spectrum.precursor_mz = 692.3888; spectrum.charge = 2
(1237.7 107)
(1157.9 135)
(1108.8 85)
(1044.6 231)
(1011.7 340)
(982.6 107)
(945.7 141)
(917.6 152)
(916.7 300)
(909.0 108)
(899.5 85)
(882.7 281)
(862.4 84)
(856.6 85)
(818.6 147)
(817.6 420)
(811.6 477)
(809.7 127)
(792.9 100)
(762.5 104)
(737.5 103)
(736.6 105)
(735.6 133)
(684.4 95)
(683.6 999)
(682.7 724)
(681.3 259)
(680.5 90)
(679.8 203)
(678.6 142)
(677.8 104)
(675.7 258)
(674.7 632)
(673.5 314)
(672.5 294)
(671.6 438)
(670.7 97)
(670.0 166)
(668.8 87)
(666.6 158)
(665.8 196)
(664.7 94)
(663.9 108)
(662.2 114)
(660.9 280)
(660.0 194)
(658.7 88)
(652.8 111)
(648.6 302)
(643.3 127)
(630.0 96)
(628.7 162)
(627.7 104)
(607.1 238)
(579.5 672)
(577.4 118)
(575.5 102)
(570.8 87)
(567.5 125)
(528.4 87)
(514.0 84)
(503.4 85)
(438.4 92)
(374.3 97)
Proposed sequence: ILLQVQNSQNAR
ID confidence: fairly confident
Mods: none | Chemical formula: C58H102N20O19 | Calculated mass: 1382.7630 Da | Share of listed intensity explained: 27% | Backbone bonds with an ion: 5 of 11 | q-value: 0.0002 | Protein: Uncharacterized protein mBAC10-1 (mBAC10-2, D8S7H2) | Residues: 78-89 | Protein's organism: Selaginella moellendorffii | Neutral mass: 1382.763 Da | Order not shown by the fragments: Q6-N7, S8-R12
Assigned peaks: {"parent-H2O²⁺": 683.6, "y10²⁺": 579.5, "y7": 817.6, "y8": 916.7, "y9": 1044.6, "y8 M+1": 917.6, "y7 M+1": 818.6, "b6-NH3": 678.6, "b7": 809.7, "b5": 567.5, "y5": 575.5}

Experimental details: Species sampled: Selaginella moellendorffii. Sample conditions: run type: fraction series; material: green tissue; extract: native protein extract, size exclusion chromatography; fraction: SEC fraction 04. Enzyme: trypsin. The instrument in this experiment was Orbitrap Fusion Lumos. Fragment masses are of low resolution, good to about 0.5 m/z.